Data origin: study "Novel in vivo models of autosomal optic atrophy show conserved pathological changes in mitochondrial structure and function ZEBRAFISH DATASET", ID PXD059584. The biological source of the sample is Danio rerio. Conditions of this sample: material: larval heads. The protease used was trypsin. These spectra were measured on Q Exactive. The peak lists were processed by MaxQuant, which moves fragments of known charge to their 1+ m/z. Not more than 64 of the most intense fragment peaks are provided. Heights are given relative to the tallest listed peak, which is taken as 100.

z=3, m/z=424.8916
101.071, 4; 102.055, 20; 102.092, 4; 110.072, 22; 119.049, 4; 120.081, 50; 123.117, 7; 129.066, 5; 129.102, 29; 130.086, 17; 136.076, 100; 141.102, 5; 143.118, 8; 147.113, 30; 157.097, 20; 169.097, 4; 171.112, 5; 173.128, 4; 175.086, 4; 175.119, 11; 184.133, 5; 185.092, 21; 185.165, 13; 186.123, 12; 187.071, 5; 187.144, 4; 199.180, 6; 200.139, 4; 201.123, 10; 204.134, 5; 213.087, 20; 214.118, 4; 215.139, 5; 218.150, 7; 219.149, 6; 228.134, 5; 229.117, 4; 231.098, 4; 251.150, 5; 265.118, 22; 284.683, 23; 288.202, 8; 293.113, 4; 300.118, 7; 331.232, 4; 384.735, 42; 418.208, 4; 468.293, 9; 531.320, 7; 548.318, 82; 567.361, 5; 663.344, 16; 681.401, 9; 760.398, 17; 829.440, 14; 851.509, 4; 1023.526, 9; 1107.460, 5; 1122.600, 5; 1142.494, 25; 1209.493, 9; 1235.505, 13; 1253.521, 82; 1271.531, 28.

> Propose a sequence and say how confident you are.
YEEGINVHLAK
Confidence: firm, 99%
Competing matches: none close

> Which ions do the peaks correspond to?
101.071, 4 [?]; 102.055, 20 [immonium E]; 102.092, 4 [?]; 110.072, 22 [immonium H]; 119.049, 4 [?]; 120.081, 50 [?]; 123.117, 7 [?]; 129.066, 5 [?]; 129.102, 29 [y1-H2O+]; 130.086, 17 [y1-NH3+]; 136.076, 100 [immonium Y]; 141.102, 5 [?]; 143.118, 8 [?]; 147.113, 30 [y1+]; 157.097, 20 [?]; 169.097, 4 [?]; 171.112, 5 [?]; 173.128, 4 [?]; 175.086, 4 [?]; 175.119, 11 [?]; 184.133, 5 [?]; 185.092, 21 [?]; 185.165, 13 [?]; 186.123, 12 [?]; 187.071, 5 [?]; 187.144, 4 [?]; 199.180, 6 [?]; 200.139, 4 [y2-H2O+]; 201.123, 10 [y2-NH3+]; 204.134, 5 [?]; 213.087, 20 [?]; 214.118, 4 [?]; 215.139, 5 [?]; 218.150, 7 [y2+]; 219.149, 6 [?]; 228.134, 5 [?]; 229.117, 4 [?]; 231.098, 4 [?]; 251.150, 5 [?]; 265.118, 22 [a2+]; 284.683, 23 [?]; 288.202, 8 [?]; 293.113, 4 [b2+]; 300.118, 7 [?]; 331.232, 4 [y3+]; 384.735, 42 [?]; 418.208, 4 [?]; 468.293, 9 [y4+]; 531.320, 7 [?]; 548.318, 82 [?]; 567.361, 5 [y5+]; 663.344, 16 [?]; 681.401, 9 [y6+]; 760.398, 17 [?]; 829.440, 14 [?]; 851.509, 4 [y8+]; 1023.526, 9 [?]; 1107.460, 5 [?]; 1122.600, 5 [?]; 1142.494, 25 [?]; 1209.493, 9 [?]; 1235.505, 13 [?]; 1253.521, 82 [?]; 1271.531, 28 [?].

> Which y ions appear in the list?
y1, y2, y3, y4, y5, y6 and y8.

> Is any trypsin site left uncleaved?
No missed cleavages.

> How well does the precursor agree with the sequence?
The theoretical value, m/z 424.8909, yields a relative error of +1.5 ppm.